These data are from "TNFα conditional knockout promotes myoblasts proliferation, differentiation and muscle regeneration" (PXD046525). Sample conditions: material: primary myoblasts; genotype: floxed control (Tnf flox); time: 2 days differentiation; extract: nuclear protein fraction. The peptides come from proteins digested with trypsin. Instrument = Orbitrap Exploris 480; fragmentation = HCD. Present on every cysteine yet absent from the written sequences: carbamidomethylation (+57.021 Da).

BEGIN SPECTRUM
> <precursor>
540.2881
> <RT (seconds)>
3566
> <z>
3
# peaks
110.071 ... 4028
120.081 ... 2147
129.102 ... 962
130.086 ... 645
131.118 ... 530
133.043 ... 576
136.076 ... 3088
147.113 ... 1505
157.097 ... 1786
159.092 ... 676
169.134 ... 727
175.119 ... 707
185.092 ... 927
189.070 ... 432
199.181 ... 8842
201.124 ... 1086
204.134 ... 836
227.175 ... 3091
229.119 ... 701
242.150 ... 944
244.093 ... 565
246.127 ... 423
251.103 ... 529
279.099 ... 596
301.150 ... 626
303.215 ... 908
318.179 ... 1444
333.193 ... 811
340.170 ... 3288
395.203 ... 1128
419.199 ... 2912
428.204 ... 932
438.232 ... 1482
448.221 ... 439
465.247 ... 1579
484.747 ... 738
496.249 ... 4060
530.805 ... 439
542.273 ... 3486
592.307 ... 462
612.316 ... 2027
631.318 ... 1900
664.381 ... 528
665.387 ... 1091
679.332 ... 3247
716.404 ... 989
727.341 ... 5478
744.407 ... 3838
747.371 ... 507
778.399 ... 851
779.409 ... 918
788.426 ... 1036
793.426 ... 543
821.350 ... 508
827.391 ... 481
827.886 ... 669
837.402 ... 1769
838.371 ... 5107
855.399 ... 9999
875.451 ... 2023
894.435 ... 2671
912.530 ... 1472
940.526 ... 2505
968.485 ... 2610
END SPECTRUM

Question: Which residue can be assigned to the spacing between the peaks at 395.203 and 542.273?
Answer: Difference 147.070, in line with phenylalanine (F) (residue mass 147.068).

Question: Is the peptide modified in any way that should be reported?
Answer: No reportable modification.

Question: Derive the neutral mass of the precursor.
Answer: Taking the proton mass 1.00728 off the m/z and then multiplying by 3 gives 1617.842 Da.

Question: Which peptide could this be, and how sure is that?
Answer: RPEFTLPVHFYGR (firm)

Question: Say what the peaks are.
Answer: [(175.119, "y1+"), (395.203, "y3+"), (542.273, "y4+"), (679.332, "y5+"), (340.170, "y5++"), (778.399, "y6+"), (875.451, "y7+"), (438.232, "y7++"), (631.318, "b5+"), (744.407, "b6+"), (940.526, "b8+"), (912.530, "a8+"), (110.071, "H immonium"), (120.081, "F immonium"), (136.076, "Y immonium")]